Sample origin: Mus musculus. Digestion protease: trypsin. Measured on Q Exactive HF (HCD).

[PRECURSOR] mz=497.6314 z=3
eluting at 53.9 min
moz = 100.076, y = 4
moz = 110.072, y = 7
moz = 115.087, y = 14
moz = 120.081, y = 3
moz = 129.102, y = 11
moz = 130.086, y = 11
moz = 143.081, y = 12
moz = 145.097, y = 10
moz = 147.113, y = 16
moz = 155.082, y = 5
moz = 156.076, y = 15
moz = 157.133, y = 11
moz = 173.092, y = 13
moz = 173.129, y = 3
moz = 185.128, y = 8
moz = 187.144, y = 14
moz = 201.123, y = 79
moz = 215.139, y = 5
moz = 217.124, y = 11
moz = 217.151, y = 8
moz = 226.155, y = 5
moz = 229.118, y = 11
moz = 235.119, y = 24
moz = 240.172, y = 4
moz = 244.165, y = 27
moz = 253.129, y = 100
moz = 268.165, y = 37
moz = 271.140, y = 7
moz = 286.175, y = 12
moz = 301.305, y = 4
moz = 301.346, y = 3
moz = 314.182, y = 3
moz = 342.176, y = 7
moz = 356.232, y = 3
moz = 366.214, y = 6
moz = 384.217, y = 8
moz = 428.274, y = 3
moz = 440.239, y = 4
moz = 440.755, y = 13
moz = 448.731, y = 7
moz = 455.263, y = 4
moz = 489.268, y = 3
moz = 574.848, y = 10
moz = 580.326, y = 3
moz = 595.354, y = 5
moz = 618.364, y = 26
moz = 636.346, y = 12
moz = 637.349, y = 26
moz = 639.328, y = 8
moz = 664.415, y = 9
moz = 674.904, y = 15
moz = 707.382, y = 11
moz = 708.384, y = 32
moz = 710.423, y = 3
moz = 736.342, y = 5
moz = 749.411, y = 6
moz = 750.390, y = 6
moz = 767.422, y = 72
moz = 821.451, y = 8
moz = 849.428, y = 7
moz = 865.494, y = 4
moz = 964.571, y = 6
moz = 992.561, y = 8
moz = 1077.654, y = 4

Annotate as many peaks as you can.
147.113	y1
244.165	y2
865.494	y7
574.848	y10^2+
618.364	y11^2+
674.904	y12^2+
710.423	y13^2+
143.081	b2
129.102	y1-H2O
130.086	y1-NH3
226.155	y2-H2O
115.087	a2
110.072	imm. H

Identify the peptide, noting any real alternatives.
AALSGLLHRTNIPK
How sure: confident, 99%
Not ruled out: -

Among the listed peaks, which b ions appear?
b2.

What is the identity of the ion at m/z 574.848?
m/z 574.848 is due to y10^2+, that is, the last 10 residues (GLLHRTNIPK), charge 2+.